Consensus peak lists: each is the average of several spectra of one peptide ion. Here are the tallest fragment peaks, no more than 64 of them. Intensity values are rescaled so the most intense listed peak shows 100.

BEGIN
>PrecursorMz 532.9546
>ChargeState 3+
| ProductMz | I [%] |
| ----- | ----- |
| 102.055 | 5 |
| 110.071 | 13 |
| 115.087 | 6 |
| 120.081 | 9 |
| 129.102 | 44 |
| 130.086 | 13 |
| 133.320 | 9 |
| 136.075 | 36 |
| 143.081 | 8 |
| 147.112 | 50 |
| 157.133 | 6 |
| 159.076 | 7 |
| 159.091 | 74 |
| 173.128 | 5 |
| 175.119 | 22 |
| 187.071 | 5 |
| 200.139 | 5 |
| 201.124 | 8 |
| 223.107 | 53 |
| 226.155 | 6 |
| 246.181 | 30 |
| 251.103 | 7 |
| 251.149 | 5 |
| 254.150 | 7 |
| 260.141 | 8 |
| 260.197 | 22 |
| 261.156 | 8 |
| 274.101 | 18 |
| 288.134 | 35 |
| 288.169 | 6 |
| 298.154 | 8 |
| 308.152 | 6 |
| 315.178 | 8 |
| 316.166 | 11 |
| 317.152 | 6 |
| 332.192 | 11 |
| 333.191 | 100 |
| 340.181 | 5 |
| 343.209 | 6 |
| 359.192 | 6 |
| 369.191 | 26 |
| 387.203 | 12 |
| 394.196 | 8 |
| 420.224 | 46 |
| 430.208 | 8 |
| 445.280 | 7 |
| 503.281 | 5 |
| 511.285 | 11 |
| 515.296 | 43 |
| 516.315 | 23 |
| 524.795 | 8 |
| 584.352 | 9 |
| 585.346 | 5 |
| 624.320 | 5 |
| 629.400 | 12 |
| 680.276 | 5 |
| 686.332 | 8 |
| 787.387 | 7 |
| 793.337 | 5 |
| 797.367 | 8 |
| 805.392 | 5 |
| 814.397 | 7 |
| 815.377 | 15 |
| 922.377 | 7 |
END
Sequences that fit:
#1 LHGHSTATYLAIANK - 99%
Theoretical neutral mass: 1595.8420 Da | Share of listed intensity explained: 28%
Explained peaks: 147.112: y1 | 261.156: y2 | 332.192: y3 | 445.280: y4 | 516.315: y5 | 629.400: y6 | 251.149: b2 | 317.152: b6++ | 805.392: b8 | 129.102: y1-H2O | 130.086: y1-NH3 | 524.795: y10-NH3++ | 308.152: b6-H2O++ | 686.332: b7-H2O | 787.387: b8-H2O | 394.196: b8-H2O++ | 624.320: b12-H2O++ | 110.071: immonium H | 136.075: immonium Y

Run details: Source species: Escherichia coli. Fragmentation used: HCD.